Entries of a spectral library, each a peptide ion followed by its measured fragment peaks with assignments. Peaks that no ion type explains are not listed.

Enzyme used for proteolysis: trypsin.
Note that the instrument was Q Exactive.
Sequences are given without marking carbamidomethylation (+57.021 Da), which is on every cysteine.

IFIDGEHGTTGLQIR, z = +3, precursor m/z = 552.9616
120.081 100 imm. F
175.119 19 y(1)
195.088 3 int. HG
201.123 5 int. ID-CO
229.119 5 int. ID
233.165 87 a(2)
261.160 33 b(2)
272.161 5 int. TGL
288.204 3 y(2)
324.132 3 int. GEH
416.264 8 y(3)
439.161 2 int. DGEH
482.772 7 y(9)-H2O++
491.776 49 y(9)++
575.804 6 y(11)-H2O++
584.809 35 y(11)++
586.370 7 y(5)
633.315 9 y(12)-H2O++
642.322 43 y(12)++
687.419 11 y(6)
689.858 17 y(13)-H2O++
698.864 66 y(13)++
763.396 6 y(14)-H2O++
772.399 49 y(14)++
788.465 16 y(7)
827.475 2 y(8)-H2O
845.487 64 y(8)
982.547 17 y(9)
Reliability: 0.99